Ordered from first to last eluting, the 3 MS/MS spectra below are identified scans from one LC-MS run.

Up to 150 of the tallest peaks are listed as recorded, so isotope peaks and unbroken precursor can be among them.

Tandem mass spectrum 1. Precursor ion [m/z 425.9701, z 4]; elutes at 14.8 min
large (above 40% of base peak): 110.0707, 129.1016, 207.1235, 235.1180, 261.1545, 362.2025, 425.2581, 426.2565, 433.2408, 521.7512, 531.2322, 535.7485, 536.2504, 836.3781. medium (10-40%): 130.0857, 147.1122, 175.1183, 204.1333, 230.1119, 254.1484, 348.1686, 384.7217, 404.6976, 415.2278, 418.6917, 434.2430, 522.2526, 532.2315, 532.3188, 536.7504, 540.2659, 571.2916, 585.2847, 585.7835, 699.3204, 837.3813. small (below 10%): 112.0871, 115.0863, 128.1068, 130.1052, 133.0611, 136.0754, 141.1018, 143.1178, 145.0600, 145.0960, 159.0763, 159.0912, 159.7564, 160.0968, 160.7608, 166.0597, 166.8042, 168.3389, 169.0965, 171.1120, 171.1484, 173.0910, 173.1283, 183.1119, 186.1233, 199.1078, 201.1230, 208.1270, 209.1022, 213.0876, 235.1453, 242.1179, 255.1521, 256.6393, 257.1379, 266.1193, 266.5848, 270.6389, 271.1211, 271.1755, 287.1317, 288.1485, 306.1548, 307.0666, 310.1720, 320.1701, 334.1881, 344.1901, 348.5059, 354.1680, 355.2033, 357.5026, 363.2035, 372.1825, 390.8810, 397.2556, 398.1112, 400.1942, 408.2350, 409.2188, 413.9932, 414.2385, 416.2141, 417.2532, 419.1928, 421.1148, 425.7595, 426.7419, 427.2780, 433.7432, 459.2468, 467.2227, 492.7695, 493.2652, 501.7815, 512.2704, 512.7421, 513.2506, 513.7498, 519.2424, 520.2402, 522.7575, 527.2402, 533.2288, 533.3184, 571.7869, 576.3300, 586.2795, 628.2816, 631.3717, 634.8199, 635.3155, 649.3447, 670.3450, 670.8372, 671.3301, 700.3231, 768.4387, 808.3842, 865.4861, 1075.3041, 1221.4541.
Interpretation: MRQDPAHPHVVATGGK
Match confidence: almost certain
Other possibilities: nothing close
Monoisotopic mass: 1699.8577 Da | Cleavages seen: 14 of 15 | Protein match: WD repeat-containing protein 74 (WDR74, Q6RFH5) | Taxon: Homo sapiens
Fragment ions: b9++ (535.75); b4 (531.23); immonium H (110.07); y5 (433.24); y1-H2O (129.10); b7 (836.38); b9++ M+1 (536.25); y4 (362.20); internal HP (235.12); y3 (261.15); internal HP-CO (207.12); b10++ (585.28); y1 (147.11); y1-NH3 (130.09); b6 (699.32); b7 M+1 (837.38); b7++ (418.69); b10++ M+1 (585.78); y2 (204.13); internal ATG (230.11); b9++ M+2 (536.75); y5-H2O (415.23); y5 M+1 (434.24); internal PAHPH (540.27); y8++ (384.72); b4 M+1 (532.23); y9 (865.49); y2-H2O (186.12); b6 M+1 (700.32); internal AH (209.10); y7 (631.37); y12+++ (390.88); y10-H2O++ (492.77); b4++ (266.12); b7++ M+1 (419.19); b8++ (467.22); internal PAH (306.15); b2 (288.15); a7 (808.38); b3 (416.21); y4-NH3++ (173.09); internal PA-CO (141.10); internal RQD (400.19); y8 (768.44); internal VA-CO (143.12); internal TG (159.08); a6 (671.33); b9-NH3++ (527.24); y4-H2O (344.19); internal PHV (334.19); y10-NH3++ (493.27); y4 M+1 (363.20); y10++ (501.78); immonium R-NH3 (112.09); b5 (628.28); internal PA (169.10); b2-NH3 (271.12); y1-H2O M+1 (130.11); b9+++ (357.50); b11++ (634.82); internal ATGG (287.13); internal VA (171.11); b12++ (670.35); internal DP (213.09); internal HP-CO M+1 (208.13)

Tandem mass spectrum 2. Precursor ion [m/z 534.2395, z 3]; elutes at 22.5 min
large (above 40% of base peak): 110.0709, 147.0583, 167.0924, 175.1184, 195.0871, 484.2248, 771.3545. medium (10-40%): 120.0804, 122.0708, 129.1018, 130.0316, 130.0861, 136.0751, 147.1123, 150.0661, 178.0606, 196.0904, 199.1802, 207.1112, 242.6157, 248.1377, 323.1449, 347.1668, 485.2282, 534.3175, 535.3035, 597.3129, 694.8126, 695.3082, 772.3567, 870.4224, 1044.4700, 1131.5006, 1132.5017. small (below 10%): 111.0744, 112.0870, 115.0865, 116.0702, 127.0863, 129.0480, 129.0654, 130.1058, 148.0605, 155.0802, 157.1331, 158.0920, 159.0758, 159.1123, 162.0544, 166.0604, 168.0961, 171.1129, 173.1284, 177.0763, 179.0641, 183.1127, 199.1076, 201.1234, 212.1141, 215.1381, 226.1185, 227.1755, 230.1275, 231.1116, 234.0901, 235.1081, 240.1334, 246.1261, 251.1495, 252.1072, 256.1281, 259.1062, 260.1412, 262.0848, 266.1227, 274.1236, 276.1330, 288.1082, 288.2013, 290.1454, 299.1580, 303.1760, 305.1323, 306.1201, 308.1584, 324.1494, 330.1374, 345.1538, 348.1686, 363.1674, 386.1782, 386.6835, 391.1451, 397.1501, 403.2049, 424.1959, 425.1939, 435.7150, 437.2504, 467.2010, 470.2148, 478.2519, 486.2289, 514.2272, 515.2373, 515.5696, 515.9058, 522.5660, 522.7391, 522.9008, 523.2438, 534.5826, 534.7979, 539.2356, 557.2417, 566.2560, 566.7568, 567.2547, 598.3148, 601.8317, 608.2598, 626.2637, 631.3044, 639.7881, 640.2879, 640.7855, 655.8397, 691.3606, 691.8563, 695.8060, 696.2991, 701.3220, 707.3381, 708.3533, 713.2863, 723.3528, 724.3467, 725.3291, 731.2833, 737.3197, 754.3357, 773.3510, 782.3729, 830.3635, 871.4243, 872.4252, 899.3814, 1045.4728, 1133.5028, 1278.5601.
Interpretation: GHQFSC[+71.0371]VC[+71.0371]LHGDR
Match confidence: highly likely
Other possibilities: nothing close
Protein match: ATP-dependent RNA helicase DDX1 (DDX1, Q92499) | Taxon: Homo sapiens
Fragment ions: b2 (195.09); immonium H (110.07); y6 (771.35); y4 (484.22); y1 (175.12); a2 (167.09); y3 (347.17); y5 (597.31); immonium F (120.08); y6 M+1 (772.36); b3 (323.14); y7 (870.42); y9 (1131.50); y11-NH3++ (695.31); y4++ (242.62); y4 M+1 (485.23); y8 (1044.47); y11-H2O++ (694.81); internal QF-CO (248.14); y9 M+1 (1132.50); b2 M+1 (196.09); internal FS-CO (207.11); y9++ (566.26); y11-NH3++ M+1 (695.81); y5 M+1 (598.31); y7 M+1 (871.42); y6++ (386.18); b5 (557.24); y8 M+1 (1045.47); y8-NH3++ (514.23); b3-H2O (305.13); y8++ M+1 (523.24); y2 (290.15); internal QFS (363.17); immonium R-NH3 (112.09); y3 M+1 (348.17); y8++ (522.74); b4 (470.21); y10++ (639.79); internal QF (276.13); b7 (830.36); y9 M+2 (1133.50); internal SC[+71.0371]-CO (234.09); b5-H2O (539.24); y4-NH3 (467.20); internal C[+71.0371]V-CO (246.13); y12+++ M+1 (515.57); internal SC[+71.0371] (262.08); y10++ M+1 (640.29); y9++ M+1 (566.76); internal C[+71.0371]LH (425.19); y7++ (435.72); b3-NH3 (306.12); y9++ M+2 (567.25); y1-NH3 (158.09); y7 M+2 (872.43); y6++ M+1 (386.68); y4 M+2 (486.23); b6-H2O (713.29); y5++ (299.16); internal C[+71.0371]V (274.12); a2 M+1 (168.10); immonium H M+1 (111.07); internal HQ (266.12); y10 (1278.56); y10++ M+2 (640.79); internal QFS-H2O (345.15); y12+++ (515.24); y12+++ M+2 (515.91); internal LH (251.15); b3 M+1 (324.15); b2-H2O (177.08); y3-NH3 (330.14); internal FS (235.11)

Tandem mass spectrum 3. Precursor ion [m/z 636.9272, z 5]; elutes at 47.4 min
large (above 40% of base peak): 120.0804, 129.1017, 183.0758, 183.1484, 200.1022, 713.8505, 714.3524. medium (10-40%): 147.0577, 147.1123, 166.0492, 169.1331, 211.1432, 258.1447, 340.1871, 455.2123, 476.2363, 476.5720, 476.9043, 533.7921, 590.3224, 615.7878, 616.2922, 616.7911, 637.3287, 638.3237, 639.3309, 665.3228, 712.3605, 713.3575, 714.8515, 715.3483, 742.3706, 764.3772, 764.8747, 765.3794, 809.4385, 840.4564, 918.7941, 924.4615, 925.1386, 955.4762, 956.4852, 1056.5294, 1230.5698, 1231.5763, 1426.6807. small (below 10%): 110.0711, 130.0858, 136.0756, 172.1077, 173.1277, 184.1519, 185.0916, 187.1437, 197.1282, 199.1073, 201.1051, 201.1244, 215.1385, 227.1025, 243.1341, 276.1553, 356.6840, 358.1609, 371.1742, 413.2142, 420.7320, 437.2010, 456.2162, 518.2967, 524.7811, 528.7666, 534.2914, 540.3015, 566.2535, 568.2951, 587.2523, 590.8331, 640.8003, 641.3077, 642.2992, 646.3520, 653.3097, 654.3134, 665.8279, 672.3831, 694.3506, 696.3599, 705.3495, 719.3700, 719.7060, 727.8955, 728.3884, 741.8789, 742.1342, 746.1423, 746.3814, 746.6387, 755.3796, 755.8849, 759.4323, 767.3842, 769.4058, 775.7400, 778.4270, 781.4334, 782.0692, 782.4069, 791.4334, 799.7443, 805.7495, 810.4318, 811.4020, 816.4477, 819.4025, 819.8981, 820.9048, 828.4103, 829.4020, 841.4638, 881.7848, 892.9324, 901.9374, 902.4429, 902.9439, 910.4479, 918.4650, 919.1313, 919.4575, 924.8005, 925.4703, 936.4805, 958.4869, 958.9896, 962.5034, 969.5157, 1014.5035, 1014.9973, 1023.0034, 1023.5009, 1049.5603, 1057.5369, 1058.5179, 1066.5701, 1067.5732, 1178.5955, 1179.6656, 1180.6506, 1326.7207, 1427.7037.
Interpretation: AQPLEDLAGLKELFQTPVC[+71.0371]TDKPTTHEK
Match confidence: highly likely
Other possibilities: nothing close
Protein match: Proliferation marker protein Ki-67 (MKI67, P46013) | Taxon: Homo sapiens
Fragment ions: y12++ (713.85); b2 (200.10); y12++ M+1 (714.35); y1-H2O (129.10); b2-NH3 (183.08); immonium F (120.08); internal PL-CO (183.15); y6 (712.36); internal PLED (455.21); y12++ M+2 (714.85); y13++ (764.38); y10++ (615.79); internal PL (211.14); y13++ M+1 (764.87); y10++ M+1 (616.29); internal PLE (340.19); internal PV-CO (169.13); y10 (1230.57); y6 M+1 (713.36); y12++ M+3 (715.35); y9 (1056.53); y7 (840.46); y12+++ (476.24); y11++ (665.32); y8 M+1 (956.49); y2-H2O (258.14); y12 (1426.68); y13++ M+2 (765.38); y12+++ M+1 (476.57); y1 (147.11); y10 M+1 (1231.58); y24+++ (924.46); y24+++ M+2 (925.14); y8 (955.48); y12+++ M+2 (476.90); internal PLEDLA (639.33); y10++ M+2 (616.79); internal LE-CO (215.14); y7 M+1 (841.46); internal PLEDL (568.30); internal PLED M+1 (456.22); y3 (413.21); internal PV (197.13); y2 (276.16); a2 (172.11); y24+++ M+1 (924.80); internal LE (243.13); y15++ M+1 (902.44); y14++ (828.41); y17++ (1023.00); y14-NH3++ (819.90); y9 M+1 (1057.54); immonium H (110.07); y17-NH3++ (1014.50); y24+++ M+3 (925.47); y14-H2O++ (819.40); y11++ M+1 (665.83); y13-H2O++ M+1 (755.88); internal PL-CO M+1 (184.15); y1-NH3 (130.09); b7 (767.38); b6 (654.31); y16++ M+1 (958.99); y7++ (420.73); internal KELF (518.30); y15++ (901.94); b2 M+1 (201.11); internal LED (358.16); internal TP (199.11); y17-NH3++ M+1 (1015.00); y6-H2O (694.35); y15++ M+2 (902.94); y12-NH3++ (705.35); y13-H2O++ (755.38); y6++ (356.68); y15-H2O++ (892.93); internal PTTHE (566.25); internal PVC[+71.0371] (371.17); y9++ (528.77); y16++ (958.49); y17++ M+1 (1023.50)

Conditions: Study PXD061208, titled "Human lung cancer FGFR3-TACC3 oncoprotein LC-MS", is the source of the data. The analysed material came from Homo sapiens. The study looks for interaction partners that may mediate oncogenesis driven by the FGFR3-TACC3 fusion in lung cancer. FLAG immunoprecipitates from A549 cells expressing FGFR3 or one of two FGFR3-TACC3 fusion variants (FTS, FTL) were analysed by label-free quantitative proteomics. RIPA lysis, anti-FLAG M2 bead immunoprecipitation, FASP trypsin digestion; nanoLC (C18, 60 min gradient) on Orbitrap Exploris 480 with FAIMS (-40/-60 V), DDA HCD, label-free. Conditions of this sample: strain: A549; material: cell lysate immunoprecipitate; genotype: FGFR3 overexpression; extract: anti-FLAG immunoprecipitation. Cleavage enzyme: trypsin. How were the spectra acquired? On Orbitrap Exploris 480, using HCD.